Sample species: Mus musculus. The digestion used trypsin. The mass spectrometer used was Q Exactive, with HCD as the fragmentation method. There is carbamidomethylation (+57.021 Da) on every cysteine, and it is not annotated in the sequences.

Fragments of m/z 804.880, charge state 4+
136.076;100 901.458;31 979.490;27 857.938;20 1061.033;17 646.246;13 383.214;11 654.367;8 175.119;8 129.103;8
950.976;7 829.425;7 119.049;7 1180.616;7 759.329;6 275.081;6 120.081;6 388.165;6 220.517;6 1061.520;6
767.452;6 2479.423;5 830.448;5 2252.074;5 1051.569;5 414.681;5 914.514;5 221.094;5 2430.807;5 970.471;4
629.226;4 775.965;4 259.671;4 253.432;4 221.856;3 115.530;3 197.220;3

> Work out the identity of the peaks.
y(1) at 175.119 | y(3) at 383.214 | y(6) at 654.367 | y(7) at 767.452 | y(8) at 914.514 | y(9) at 1051.569 | y(10) at 1180.616 | y(14)^2 at 829.425 | y(15)^2 at 857.938 | y(16)^2 at 901.458 | y(17)^2 at 950.976 | y(18)^2 at 979.490 | y(19)^2 at 1061.033 | b(2) at 275.081 | b(3) at 388.165 | b(5) at 646.246 | b(6) at 759.329 | b(5)-17 at 629.226 | YG internal at 221.094 | F immonium at 120.081 | Y immonium at 136.076

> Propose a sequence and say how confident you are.
CNLEEISSYYGVSGFQTTEHFLTAVAHR (prob. 99%)

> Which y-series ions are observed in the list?
y1, y3, y6, y7, y8, y9, y10, y14, y15, y16, y17, y18 and y19.

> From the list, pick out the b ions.
b2, b3, b5 and b6.

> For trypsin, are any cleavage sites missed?
No missed sites.